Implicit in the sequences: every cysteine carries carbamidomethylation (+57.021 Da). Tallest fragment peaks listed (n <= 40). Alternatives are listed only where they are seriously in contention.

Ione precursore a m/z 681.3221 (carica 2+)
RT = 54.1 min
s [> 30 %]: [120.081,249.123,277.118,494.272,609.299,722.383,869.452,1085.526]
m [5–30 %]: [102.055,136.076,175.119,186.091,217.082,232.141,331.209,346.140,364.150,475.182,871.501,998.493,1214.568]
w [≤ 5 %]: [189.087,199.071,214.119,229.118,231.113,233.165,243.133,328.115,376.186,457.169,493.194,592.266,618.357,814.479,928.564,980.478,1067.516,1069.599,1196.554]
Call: FESEFLDYVGR (99%)
Modified residues: none
Error: -0.2 ppm
Matched intensity: 91%
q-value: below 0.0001
Protein match: ATP synthase subunit alpha (atpA, Q0RDB2)
Protein positions: 468-478
Precursor neutral mass: 1360.630 Da
Order taken from the database: none
Explained peaks: {"175.119": "y(1)", "232.141": "y(2)", "331.209": "y(3)", "494.272": "y(4)", "609.299": "y(5)", "722.383": "y(6)", "869.452": "y(7)", "998.493": "y(8)", "1085.526": "y(9)", "1214.568": "y(10)", "277.118": "b(2)", "364.150": "b(3)", "493.194": "b(4)", "980.478": "y(8)-H2O", "1067.516": "y(9)-H2O", "1196.554": "y(10)-H2O", "346.140": "b(3)-H2O", "475.182": "b(4)-H2O", "249.123": "a(2)", "189.087": "internal-ES-CO", "199.071": "internal-ES-H2O", "217.082": "internal-ES", "229.118": "internal-LD", "376.186": "internal-FLD", "102.055": "E immonium", "120.081": "F immonium", "136.076": "Y immonium"}

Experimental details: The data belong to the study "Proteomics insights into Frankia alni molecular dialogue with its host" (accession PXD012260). The sample originates from Frankia alni ACN14a. Experimental condition: strain: ACN14a. Protease used: trypsin. The experiment used Q Exactive as its mass spectrometer.